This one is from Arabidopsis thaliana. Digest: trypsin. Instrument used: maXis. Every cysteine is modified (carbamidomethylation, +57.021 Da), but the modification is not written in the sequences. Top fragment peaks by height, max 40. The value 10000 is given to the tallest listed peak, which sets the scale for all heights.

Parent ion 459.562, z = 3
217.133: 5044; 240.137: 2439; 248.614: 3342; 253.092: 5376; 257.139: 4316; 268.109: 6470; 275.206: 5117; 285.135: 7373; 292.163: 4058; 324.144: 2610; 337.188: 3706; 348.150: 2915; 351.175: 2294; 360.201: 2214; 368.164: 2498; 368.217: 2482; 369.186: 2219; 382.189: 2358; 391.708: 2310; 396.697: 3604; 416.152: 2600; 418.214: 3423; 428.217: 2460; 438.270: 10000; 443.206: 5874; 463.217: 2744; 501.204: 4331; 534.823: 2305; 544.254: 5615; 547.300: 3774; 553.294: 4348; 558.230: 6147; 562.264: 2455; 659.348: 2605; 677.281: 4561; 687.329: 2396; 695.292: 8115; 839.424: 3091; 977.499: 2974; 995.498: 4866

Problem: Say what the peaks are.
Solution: 217.133 a2, 275.206 y2, 382.189 b3, 438.270 y3, 443.206 internal-FHGT, 544.254 internal-HDYK, 553.294 y4, 687.329 b6, 977.499 y8-H2O, 995.498 y8

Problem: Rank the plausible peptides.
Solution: PFHGTFHDYKK, 99%

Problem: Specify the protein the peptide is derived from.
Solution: ABC transporter F family member 3 (ABCF3, Q8H0V6), residues 699 to 709 (not unique: other genes encoding it, 2).